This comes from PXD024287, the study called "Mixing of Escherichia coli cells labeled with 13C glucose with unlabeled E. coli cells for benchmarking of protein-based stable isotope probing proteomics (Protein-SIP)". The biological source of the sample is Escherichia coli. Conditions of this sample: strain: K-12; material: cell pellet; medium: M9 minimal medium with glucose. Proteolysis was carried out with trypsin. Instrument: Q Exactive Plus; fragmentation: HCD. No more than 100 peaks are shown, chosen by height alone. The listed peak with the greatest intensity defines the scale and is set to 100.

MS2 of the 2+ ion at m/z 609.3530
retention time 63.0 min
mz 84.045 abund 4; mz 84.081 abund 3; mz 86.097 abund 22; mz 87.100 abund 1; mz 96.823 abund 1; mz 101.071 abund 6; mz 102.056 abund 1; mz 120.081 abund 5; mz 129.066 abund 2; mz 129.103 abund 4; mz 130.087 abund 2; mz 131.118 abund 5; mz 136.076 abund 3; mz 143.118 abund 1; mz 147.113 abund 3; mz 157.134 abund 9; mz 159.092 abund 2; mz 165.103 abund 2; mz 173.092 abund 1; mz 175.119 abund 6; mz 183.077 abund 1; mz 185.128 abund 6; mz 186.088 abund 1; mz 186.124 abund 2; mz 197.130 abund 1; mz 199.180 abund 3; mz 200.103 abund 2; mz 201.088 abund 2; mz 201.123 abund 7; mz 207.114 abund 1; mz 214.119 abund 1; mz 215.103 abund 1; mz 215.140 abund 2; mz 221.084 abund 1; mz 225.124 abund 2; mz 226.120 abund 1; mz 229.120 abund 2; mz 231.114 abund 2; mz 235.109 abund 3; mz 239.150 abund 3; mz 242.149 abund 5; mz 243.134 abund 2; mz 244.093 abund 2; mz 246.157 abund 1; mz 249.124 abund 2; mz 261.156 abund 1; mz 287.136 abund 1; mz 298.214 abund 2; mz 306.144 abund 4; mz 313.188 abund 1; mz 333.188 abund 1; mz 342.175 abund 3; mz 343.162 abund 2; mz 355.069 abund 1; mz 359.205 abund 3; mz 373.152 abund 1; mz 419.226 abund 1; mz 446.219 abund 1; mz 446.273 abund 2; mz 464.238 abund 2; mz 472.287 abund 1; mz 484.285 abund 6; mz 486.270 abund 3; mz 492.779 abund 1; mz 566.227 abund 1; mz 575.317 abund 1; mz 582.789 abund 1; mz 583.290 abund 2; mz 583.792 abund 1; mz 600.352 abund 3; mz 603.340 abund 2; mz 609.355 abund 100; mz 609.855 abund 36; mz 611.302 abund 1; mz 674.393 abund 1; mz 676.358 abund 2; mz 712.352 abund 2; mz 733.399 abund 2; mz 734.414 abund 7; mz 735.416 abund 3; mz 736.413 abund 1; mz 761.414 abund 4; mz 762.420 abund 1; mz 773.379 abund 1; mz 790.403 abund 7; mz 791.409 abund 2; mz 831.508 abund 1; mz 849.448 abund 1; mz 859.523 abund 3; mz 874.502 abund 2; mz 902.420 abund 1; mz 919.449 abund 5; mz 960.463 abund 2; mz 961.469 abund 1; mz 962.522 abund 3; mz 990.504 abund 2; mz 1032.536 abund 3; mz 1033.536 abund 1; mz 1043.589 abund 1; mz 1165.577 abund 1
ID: VRLDYVIPSR (confidence 0.99)
Mods: none | Chemical formula: C55H92N16O15 | Explained intensity: 54% | Backbone bonds with an ion: 6 of 9 | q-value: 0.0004 | From protein: Large ribosomal subunit assembly factor BipA (bipA, P0A3B3) | Position in protein: 437-446 | Taxon: Escherichia coli | Order not fixed by the main ion series: V1-R2, Y5-V6, P8-S9
Fragment annotation:
175.12,y(1)
359.21,y(3)
472.29,y(4)
734.41,y(6)
849.45,y(7)
962.52,y(8)
484.29,b(4)
1043.59,b(9)
342.18,y(3)-17
239.15,b(2)-17
600.35,precursor-18^2
609.36,precursor^2
86.10,immonium L/I
136.08,immonium Y
87.10,immonium L/I 13C
609.86,precursor^2 13C
735.42,y(6) 13C
736.41,y(6) 13C2
Probably mixed in: ALLENTELSAR, charge 2, m/z 608.83; its peaks: b(2) 185.13, y(2) 246.16, b(3) 298.21, y(3) 333.19, y(4) 446.27, y(5) 575.32, y(6) 676.36, y(7) 790.40, y(8) 919.45, y(9) 1032.54